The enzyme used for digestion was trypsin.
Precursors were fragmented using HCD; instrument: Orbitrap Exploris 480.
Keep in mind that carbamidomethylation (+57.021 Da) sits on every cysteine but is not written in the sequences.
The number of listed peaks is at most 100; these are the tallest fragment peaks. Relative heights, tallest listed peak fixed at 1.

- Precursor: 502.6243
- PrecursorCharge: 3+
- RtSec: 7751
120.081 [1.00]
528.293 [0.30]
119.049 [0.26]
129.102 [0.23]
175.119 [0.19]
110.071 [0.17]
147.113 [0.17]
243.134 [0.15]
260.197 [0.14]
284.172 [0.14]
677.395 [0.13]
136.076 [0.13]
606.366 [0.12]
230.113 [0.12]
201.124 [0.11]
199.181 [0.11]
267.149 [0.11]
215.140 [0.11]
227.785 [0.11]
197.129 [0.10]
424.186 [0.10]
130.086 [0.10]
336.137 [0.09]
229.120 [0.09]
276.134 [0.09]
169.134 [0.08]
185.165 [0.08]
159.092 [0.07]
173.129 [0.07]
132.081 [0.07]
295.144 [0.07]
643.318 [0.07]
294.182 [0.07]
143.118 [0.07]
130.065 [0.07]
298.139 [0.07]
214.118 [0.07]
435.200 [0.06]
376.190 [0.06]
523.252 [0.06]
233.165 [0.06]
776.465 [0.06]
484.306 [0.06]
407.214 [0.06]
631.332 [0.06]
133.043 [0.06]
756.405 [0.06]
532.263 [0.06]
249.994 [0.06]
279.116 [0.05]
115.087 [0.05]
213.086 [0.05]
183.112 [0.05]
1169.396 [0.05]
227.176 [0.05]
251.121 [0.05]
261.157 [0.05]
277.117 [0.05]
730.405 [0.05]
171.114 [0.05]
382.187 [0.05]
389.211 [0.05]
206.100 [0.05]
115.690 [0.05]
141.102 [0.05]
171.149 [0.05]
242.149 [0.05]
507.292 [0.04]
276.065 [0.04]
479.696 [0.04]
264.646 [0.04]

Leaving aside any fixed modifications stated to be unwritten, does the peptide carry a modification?
Nope.

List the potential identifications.
  MFGVPVVVAVNVFK 0.99

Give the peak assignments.
F immonium 120.081; y1-H2O 129.102; y1 147.113; y6 677.395; y5 606.366; y3^2 197.129; y1-NH3 130.086; b3 336.137; y2 294.182; b4 435.200; y7 776.465; a4 407.214; b6 631.332; b5 532.263; b2 279.116; a2 251.121; b7 730.405; y4 507.292
Probable second peptide in the scan: FFEVILIDPFHK (3+, m/z 502.28): y2 284.172; b2 295.144; b3 424.186; b4 523.252; y4 528.293; y5 643.318; y6 756.405